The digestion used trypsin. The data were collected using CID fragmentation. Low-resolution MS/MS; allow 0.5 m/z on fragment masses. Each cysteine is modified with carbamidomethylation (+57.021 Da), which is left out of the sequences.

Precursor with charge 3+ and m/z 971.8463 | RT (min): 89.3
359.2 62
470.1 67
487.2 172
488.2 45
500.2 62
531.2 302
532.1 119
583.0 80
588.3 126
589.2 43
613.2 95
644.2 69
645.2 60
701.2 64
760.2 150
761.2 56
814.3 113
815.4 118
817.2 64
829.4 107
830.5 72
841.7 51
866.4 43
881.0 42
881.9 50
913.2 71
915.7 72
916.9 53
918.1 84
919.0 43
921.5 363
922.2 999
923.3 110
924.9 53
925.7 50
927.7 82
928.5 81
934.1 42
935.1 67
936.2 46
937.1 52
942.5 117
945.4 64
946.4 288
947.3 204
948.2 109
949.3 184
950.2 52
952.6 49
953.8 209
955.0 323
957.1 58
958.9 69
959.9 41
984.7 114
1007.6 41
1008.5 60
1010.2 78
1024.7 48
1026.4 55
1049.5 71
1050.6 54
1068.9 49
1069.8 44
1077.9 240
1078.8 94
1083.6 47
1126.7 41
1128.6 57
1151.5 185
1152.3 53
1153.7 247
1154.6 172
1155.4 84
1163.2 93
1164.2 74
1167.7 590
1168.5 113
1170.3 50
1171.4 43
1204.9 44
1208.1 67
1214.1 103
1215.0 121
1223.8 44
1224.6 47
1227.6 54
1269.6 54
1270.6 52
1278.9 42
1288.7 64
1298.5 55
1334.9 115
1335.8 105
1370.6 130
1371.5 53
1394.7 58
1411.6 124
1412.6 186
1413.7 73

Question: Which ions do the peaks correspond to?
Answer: y3 = 359.2; y4 = 487.2; y4 M+1 = 488.2; b5 = 500.2; y5 = 588.3; y5 M+1 = 589.2; b6 = 613.2; b7 = 760.2; b7 M+1 = 761.2; y16++ = 815.4; y7 = 829.4; y7 M+1 = 830.5; y8 = 942.5; b9 = 946.4; b9 M+1 = 947.3; y19++ = 984.7; y21++ = 1077.9; y22++ = 1151.5; y10-NH3 = 1153.7; y10-NH3 M+1 = 1154.6; b24++ = 1214.1; y11 = 1227.6; b26++ = 1334.9; b27++ = 1370.6

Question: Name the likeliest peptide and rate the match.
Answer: AAEEVIFGEPEITTGAAGDLLQITQIAR (0.99)

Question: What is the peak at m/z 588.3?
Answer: The ion y5 gives the peak at m/z 588.3; it corresponds to the last 5 residues (TQIAR), charge 1+.